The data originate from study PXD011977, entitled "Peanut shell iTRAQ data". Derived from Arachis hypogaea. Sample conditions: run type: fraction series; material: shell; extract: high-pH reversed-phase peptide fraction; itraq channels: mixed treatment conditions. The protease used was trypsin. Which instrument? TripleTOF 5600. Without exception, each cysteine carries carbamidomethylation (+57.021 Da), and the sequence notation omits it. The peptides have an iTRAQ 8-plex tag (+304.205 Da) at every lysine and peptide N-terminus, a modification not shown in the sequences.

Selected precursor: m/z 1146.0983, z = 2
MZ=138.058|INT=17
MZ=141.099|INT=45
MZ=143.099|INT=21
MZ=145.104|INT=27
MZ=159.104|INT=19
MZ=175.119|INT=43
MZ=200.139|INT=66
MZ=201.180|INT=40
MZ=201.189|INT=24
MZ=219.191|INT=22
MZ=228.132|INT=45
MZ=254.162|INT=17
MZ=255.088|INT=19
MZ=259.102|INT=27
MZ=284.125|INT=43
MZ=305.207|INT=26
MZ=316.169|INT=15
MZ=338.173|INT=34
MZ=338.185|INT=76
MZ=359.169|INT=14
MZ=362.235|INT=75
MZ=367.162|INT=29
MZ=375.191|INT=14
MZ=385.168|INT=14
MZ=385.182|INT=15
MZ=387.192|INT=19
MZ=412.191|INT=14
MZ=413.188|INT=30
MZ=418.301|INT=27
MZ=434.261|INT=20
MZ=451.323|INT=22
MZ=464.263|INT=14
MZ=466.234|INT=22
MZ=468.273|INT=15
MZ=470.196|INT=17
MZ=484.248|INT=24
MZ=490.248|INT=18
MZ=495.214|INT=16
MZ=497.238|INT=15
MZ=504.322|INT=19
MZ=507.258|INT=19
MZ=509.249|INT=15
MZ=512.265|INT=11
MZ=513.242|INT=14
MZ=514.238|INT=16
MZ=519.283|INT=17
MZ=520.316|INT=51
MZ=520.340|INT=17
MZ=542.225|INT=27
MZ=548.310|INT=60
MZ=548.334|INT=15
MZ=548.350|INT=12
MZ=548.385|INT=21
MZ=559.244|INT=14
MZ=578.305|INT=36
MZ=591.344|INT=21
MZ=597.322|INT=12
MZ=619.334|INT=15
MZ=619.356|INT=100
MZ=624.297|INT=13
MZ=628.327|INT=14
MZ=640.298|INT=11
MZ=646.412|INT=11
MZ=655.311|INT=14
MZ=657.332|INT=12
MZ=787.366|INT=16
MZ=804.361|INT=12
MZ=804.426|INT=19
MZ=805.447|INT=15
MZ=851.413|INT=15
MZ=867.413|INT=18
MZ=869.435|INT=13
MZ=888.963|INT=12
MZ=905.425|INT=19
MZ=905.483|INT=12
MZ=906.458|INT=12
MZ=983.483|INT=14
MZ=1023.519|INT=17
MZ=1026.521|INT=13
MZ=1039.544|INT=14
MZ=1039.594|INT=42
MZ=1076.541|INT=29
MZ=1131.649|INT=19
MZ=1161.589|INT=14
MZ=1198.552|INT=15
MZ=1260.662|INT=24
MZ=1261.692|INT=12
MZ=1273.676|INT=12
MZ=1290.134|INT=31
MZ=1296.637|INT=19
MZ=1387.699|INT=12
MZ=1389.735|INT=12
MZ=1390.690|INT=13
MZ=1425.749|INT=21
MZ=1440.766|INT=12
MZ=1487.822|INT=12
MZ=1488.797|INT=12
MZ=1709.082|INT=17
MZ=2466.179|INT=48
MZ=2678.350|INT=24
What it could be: {"GWAPWEEILTPEANFAR": "99%"}
Mods: only the fixed ones; Chemical formula: C100[13C]7H155N26[15N]O29; Calculated mass: 2290.1689 Da; Precursor mass error: +5.7 ppm; Explained intensity: 22%; Bonds covered: 8 of 16
Assignments: {"175.119": "y1", "362.235": "b1", "490.248": "y4-NH3", "507.258": "y4", "520.316": "a2", "542.225": "int PWEE", "548.310": "b2", "578.305": "y5", "619.356": "b3", "655.311": "int PWEEI", "787.366": "y7-NH3", "1260.662": "y11", "1273.676": "b8"}